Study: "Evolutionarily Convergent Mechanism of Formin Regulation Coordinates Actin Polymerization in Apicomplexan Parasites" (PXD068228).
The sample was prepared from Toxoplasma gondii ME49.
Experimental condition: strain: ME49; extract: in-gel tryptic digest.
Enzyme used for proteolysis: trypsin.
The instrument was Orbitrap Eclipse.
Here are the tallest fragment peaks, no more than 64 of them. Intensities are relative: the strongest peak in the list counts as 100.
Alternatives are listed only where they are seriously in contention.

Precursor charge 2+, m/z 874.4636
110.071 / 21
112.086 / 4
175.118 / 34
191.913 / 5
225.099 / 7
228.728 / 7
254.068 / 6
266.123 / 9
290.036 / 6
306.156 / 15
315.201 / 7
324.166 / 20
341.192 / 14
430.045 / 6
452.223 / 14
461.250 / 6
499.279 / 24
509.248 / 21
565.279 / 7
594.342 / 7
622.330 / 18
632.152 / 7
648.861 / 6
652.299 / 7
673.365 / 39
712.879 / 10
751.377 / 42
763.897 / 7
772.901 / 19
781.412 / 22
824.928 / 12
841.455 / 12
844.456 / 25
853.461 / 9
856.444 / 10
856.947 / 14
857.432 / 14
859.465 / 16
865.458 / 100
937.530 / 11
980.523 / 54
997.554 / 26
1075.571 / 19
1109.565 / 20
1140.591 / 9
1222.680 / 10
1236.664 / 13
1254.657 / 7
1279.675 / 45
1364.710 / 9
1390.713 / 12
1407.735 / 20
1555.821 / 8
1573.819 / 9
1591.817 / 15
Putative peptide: VSHQGIEPARPAGVSSR (99%)
Modifications: none; Monoisotopic mass: 1746.9125 Da; Precursor mass error: +0.1 ppm; Protein: Microtubule associated protein SPM2 (SPM2, S8GR18); Position in protein: 39-55; Organism: Toxoplasma gondii; Stretches of unproven order: P8-R10, P11-S16
Assigned peaks: 865.46 (prec-H2O++), 980.52 (y10-NH3+), 1279.68 (y13-NH3+), 751.38 (b7+), 673.37 (y7+), 175.12 (y1+), 997.55 (y10+), 499.28 (y10++), 781.41 (y15++), 509.25 (b5+), 110.07 (H immonium), 1407.74 (y14-NH3+), 1109.57 (y11-NH3+), 324.17 (b3+), 772.90 (y15-NH3++), 1075.57 (b10+), 622.33 (b6+), 306.16 (b3-H2O+), 452.22 (b4+), 824.93 (y16++), 712.88 (y14++), 1573.82 (b16+), 266.12 (internal HQ), 1555.82 (b16-H2O+), 225.10 (internal SH), 648.86 (y13++), 112.09 (R-NH3 immonium)